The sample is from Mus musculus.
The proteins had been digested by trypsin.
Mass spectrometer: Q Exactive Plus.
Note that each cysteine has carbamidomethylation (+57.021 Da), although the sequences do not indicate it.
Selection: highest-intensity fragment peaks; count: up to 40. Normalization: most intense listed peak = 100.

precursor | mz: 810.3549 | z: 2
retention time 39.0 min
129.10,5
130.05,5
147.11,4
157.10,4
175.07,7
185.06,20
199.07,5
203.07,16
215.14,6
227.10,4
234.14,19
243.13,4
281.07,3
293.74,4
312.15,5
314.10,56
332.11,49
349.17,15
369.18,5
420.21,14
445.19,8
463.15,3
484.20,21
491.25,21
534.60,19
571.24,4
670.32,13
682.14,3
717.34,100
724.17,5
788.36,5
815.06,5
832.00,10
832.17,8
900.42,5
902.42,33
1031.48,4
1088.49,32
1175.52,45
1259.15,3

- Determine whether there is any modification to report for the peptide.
  No modification to report.

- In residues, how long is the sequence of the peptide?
  Number of residues: 16.

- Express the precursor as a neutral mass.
  Subtract 1.00728 from the m/z and multiply the result by 2: 1618.695 Da.

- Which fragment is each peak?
  129.10 y1-H2O+, 147.11 y1+, 175.07 a2+, 185.06 b2-H2O+, 203.07 b2+, 215.14 EL-CO internal, 234.14 y2+, 243.13 EL internal, 314.10 b3-H2O+, 332.11 b3+, 349.17 y3+, 369.18 PEAA internal, 420.21 y4+, 445.19 b4+, 484.20 PEAAD internal, 491.25 y5+, 571.24 b6-H2O+, 717.34 y7+, 902.42 y9+, 1088.49 y11+, 1175.52 y12+

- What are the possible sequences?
  DSELSGEGQPEAADSK
Match confidence: near certain

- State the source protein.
  Crystallin beta-gamma domain containing 1 (Crybg1, A0A0G2JG52), residues 759 to 774.

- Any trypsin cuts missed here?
  None were missed.

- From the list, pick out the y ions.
  y1, y2, y3, y4, y5, y7, y9, y11 and y12.

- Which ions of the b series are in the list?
  b2, b3 and b4.